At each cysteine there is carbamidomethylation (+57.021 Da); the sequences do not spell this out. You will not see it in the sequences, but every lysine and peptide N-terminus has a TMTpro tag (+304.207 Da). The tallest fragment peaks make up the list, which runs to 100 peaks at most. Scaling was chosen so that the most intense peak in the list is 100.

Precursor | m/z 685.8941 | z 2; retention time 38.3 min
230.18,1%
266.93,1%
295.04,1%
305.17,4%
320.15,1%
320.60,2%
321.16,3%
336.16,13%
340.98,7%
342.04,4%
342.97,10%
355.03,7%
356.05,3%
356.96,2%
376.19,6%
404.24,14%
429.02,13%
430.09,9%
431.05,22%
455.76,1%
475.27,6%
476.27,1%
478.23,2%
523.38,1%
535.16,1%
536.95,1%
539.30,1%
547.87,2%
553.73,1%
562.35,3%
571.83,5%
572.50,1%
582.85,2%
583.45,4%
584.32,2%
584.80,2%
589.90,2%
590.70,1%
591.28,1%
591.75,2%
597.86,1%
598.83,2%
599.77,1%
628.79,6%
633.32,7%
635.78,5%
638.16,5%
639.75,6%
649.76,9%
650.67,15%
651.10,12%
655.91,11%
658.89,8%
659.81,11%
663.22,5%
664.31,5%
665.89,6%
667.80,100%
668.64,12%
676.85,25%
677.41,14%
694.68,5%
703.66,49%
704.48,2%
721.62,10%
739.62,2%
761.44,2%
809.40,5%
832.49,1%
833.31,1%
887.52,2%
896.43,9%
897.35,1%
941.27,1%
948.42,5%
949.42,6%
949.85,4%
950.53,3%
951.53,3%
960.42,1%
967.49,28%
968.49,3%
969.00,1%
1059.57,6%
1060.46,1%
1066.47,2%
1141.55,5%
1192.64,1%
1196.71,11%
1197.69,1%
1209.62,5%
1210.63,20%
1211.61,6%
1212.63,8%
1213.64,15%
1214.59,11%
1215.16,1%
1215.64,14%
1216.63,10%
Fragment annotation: 967.49 -> y11, 676.85 -> precursor-H2O^2, 404.24 -> b1, 1196.71 -> b11, 896.43 -> y10, 475.27 -> b2, 376.19 -> a1, 1059.57 -> b10, 949.42 -> y11-H2O, 664.31 -> y7-NH3, 809.40 -> y9, 968.49 -> y11 M+1, 562.35 -> b3, 761.44 -> b6, 1060.46 -> b10 M+1, 897.35 -> y10 M+1, 476.27 -> b2 M+1, 1197.69 -> b11 M+1
Proposed sequence: VASGAAAGAVHR, high, 99%
Precursor error: -1.0 ppm; Protein match: FtsK/SpoIIIE family protein, putative EssC component of Type VII secretion system (KY5_4642c, A0A291QD03); Location: 107-118; Precursor neutral mass: 1369.774 Da; Stretches of unproven order: G4-A6, A7-V10

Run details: Sample species: Streptomyces formicae. Recorded for this sample: material: whole-cell biomass; medium: SFM agar; time: 5 days growth. Proteolysis: trypsin. Fragmentation by CID; spectra measured on Orbitrap Eclipse. The fragment scans are low resolution (about ±0.5 m/z).